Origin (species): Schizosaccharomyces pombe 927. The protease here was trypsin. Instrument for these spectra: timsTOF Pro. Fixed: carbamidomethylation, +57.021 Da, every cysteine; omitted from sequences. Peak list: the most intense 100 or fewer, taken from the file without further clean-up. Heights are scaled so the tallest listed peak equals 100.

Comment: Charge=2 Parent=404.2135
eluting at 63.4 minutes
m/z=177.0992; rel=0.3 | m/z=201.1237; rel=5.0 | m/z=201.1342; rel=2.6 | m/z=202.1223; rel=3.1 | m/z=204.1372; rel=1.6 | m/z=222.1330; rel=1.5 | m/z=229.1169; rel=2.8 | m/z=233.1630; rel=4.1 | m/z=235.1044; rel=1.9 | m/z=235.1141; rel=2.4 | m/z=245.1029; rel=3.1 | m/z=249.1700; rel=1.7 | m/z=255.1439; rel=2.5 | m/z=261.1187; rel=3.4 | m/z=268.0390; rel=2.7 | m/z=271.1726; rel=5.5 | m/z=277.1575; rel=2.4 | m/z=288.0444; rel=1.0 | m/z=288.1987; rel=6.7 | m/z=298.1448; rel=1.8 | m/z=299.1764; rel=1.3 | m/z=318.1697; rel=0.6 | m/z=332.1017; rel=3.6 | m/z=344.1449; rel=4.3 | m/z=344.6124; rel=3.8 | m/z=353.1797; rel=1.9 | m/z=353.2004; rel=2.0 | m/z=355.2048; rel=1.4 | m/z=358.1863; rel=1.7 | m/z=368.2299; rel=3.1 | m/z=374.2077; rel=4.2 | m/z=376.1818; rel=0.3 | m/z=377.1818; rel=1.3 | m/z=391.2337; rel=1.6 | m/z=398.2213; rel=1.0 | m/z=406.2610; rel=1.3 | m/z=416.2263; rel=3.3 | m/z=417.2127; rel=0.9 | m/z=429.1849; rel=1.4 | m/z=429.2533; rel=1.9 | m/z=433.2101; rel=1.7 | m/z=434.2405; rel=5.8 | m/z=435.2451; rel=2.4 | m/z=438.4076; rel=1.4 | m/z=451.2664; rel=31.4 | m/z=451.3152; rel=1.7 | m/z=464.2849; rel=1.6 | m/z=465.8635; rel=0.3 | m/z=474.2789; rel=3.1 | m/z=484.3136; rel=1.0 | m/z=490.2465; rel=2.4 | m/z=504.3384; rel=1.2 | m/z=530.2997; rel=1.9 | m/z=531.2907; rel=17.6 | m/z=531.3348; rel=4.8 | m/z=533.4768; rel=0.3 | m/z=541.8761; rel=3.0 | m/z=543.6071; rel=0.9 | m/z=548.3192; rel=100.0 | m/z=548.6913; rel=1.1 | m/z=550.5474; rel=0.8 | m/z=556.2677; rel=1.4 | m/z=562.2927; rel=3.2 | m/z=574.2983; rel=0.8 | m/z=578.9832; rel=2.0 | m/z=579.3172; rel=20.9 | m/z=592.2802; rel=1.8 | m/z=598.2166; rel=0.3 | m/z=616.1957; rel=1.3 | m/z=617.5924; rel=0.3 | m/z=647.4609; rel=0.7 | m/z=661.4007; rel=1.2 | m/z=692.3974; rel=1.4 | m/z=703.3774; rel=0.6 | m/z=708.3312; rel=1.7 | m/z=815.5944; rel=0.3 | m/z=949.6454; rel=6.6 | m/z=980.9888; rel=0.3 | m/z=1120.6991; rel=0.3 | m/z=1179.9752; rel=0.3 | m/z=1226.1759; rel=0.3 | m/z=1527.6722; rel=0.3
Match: DLDFIGK
Reliability: 0.90
Mods: none; Elemental formula: C37H58N8O12; Mass error: -6.2 ppm; Share of listed intensity explained: 13%; Bonds covered: 4 of 6; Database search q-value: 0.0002; Protein match: Probable sterol O-acyltransferase 1 (are1, Q10269); Location: 367-373; Measured neutral mass: 806.412 Da
Peak labels: {"201.1237": "a2", "204.1372": "y2", "229.1169": "b2", "344.1449": "b3", "464.2849": "y4", "562.2927": "y5-NH3", "579.3172": "y5", "692.3974": "y6"}